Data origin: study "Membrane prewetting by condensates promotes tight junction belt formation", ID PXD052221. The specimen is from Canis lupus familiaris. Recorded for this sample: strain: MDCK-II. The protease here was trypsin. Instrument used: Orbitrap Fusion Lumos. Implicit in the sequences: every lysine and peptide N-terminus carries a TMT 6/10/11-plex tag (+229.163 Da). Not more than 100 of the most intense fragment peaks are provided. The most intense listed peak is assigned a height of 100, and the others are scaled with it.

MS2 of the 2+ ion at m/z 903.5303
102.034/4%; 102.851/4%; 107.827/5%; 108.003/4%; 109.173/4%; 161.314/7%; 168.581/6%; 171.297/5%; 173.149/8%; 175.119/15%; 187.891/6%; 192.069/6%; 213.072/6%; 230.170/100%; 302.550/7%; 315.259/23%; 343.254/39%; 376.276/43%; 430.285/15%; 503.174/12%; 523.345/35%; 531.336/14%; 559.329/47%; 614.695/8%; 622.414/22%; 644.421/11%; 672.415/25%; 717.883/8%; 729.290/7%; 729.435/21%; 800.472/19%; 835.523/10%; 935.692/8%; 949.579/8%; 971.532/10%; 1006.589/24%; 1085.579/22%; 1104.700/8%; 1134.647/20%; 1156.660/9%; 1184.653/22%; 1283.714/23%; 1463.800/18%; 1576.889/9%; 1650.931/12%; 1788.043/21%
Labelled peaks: 230.170 cleaved tag, 559.329 b(3), 376.276 y(1), 343.254 b(1), 523.345 y(2), 672.415 b(4), 1006.589 y(8), 1283.714 b(12), 315.259 a(1), 622.414 y(3), 1184.653 b(11), 1085.579 b(10), 729.435 b(5), 1134.647 y(10), 800.472 b(6), 1463.800 y(13), 430.285 b(2), 531.336 a(3), 644.421 a(4), 835.523 y(6), 971.532 b(8), 1156.660 a(11)
Best hit: ISELGAGNGGVVFK - 99%
Modifications: only the fixed ones
Calculated monoisotopic mass: 1805.0453 Da
Precursor mass error: +0.4 ppm
Explained intensity: 75%
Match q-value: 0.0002